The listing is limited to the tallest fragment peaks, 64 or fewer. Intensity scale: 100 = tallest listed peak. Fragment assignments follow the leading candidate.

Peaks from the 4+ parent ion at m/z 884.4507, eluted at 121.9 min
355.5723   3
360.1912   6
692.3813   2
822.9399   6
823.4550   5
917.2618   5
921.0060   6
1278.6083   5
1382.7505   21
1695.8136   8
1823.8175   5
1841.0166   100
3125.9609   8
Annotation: 360.1912 PVY internal, 822.9399 y15^2+, 921.0060 y17^2+, 1278.6083 b11, 1382.7505 y13, 1841.0166 y17
Likeliest peptide: SLSVTRENFDEWMVPVYVPAPFIPVRGEGSR
Confidence: about even, 60%
Competing matches: none in contention

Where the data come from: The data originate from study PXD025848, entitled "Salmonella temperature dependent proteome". In terms of species, the sample is from Salmonella enterica subsp. enterica serovar Typhimurium str. 14028S. Sample conditions: strain: 14028s (NCTC 12023); genotype: wild type; material: whole cell lysate; treatment: growth temperature 20 °C; medium: LB medium. The protease here was trypsin. Acquisition was done on Q Exactive.